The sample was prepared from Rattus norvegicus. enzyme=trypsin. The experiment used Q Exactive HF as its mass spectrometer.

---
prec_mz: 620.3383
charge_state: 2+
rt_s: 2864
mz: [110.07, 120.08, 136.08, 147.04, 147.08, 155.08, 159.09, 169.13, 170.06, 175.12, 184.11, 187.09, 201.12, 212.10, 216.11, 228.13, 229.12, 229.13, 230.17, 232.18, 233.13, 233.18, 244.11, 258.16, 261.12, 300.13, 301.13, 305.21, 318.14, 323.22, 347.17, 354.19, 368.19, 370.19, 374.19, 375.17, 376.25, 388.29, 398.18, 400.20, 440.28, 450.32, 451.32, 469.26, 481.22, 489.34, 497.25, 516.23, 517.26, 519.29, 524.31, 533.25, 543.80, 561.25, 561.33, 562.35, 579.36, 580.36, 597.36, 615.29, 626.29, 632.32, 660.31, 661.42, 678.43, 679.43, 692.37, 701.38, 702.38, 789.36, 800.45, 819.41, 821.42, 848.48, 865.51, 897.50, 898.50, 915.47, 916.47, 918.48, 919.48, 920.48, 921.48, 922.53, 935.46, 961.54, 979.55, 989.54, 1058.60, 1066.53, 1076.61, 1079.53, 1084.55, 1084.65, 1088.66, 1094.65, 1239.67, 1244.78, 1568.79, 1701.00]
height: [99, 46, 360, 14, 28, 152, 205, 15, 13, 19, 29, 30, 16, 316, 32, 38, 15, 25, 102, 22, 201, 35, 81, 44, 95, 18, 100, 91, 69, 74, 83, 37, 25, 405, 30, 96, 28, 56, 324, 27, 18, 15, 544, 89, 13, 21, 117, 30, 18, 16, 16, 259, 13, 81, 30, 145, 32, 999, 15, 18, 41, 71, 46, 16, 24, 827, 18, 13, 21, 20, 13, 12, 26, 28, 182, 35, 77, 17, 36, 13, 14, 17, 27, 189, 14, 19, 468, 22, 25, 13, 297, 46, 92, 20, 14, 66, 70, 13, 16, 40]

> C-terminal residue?
Lysine (K).

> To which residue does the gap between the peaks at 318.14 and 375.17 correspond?
The gap comes to 57.03. The residue that fits is glycine (G), residue mass 57.02.

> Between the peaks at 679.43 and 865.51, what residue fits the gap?
Spacing 186.08 -> tryptophan (W), residue mass 186.08.

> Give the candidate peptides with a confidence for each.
{"YPGGWVEK[TMTpro]": "almost certain"}

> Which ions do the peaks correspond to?
136.08 = imm Y, 155.08 = internal PG, 159.09 = imm W, 201.12 = internal VE-CO, 212.10 = internal PGG, 216.11 = internal GW-CO, 229.12 = internal VE, 233.13 = a2, 244.11 = internal GW, 261.12 = b2, 300.13 = b3-H2O, 301.13 = internal GGW, 305.21 = intact tag, 318.14 = b3, 347.17 = a4, 375.17 = b4, 398.18 = internal PGGW, 400.20 = internal GGWV, 451.32 = y1, 497.25 = internal PGGWV, 533.25 = a5, 561.25 = b5, 562.35 = y2-H2O, 580.36 = y2, 626.29 = internal PGGWVE, 632.32 = a6, 660.31 = b6, 661.42 = y3-H2O, 679.43 = y3, 789.36 = b7, 848.48 = y4-NH3, 865.51 = y4, 922.53 = y5, 961.54 = y6-H2O, 979.55 = y6, 1058.60 = y7-H2O, 1076.61 = y7, 1239.67 = precursor

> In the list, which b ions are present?
b2, b3, b4, b5, b6 and b7.

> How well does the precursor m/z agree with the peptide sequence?
Error in ppm: 0.0 (calculated m/z 620.3383).

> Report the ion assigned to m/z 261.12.
The signal at m/z 261.12 is annotated b2: the first 2 residues (YP), charge 1+.